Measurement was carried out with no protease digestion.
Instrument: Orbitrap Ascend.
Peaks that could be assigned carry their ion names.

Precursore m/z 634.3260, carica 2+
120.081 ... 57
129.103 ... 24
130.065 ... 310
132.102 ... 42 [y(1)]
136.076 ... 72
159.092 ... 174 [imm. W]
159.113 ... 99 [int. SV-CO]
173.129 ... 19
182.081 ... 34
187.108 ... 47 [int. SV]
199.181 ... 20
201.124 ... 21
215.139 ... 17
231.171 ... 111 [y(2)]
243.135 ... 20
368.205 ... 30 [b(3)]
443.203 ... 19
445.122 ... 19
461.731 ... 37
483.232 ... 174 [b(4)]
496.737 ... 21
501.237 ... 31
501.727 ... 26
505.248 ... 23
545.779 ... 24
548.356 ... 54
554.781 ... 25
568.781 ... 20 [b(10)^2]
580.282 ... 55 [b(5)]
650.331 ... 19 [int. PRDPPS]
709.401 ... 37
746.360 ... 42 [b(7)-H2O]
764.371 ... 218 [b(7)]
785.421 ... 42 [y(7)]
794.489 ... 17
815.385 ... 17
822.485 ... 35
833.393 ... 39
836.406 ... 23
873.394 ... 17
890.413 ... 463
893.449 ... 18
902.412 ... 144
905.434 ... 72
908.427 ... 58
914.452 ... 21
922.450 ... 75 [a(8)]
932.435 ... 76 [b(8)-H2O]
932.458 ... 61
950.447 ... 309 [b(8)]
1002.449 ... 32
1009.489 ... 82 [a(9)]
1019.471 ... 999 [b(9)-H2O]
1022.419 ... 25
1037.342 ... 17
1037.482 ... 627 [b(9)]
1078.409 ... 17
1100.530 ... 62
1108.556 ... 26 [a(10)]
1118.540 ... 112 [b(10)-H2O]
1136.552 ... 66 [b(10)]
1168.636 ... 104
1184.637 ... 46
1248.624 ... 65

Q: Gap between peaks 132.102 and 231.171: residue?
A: Subtraction gives 99.069, which matches the residue mass of valine (V) (99.068).

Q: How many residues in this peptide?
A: 11 residues.

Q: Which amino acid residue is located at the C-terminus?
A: L/I (leucine or isoleucine).

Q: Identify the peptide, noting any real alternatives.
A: NPRDPPSWSVL, high

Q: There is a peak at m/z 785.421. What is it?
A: It is y(7) at m/z 785.421: the last 7 residues (PPSWSVL), charge 1+.